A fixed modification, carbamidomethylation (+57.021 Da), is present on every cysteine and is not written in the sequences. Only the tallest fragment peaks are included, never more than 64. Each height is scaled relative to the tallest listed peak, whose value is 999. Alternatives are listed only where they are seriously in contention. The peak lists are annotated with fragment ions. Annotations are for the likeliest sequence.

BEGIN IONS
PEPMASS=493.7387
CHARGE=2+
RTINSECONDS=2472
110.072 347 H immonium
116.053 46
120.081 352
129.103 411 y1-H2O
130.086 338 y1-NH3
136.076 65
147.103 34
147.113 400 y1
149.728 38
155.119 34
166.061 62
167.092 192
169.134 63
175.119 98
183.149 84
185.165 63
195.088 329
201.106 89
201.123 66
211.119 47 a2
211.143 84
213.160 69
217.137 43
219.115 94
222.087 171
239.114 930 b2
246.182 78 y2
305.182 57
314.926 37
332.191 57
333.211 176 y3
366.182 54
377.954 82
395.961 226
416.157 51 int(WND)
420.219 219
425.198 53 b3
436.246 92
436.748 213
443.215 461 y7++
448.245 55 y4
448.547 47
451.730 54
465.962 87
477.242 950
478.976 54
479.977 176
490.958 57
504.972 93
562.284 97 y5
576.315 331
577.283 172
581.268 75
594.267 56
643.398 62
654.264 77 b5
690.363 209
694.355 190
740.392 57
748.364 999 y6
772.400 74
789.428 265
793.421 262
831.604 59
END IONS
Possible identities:
1. THWNDSVK: 0.99
Monoisotopic mass: 985.4617 Da
Matched intensity: 41%
Bonds covered: 7 of 7
Protein: Dihydropyrimidinase-related protein 3 (DPYSL3, Q14195)
Position in protein: 142-149
Neutral mass: 985.463 Da
Residues the ladder does not order: none

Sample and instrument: The sample was taken from Homo sapiens. Fragmentation used: HCD.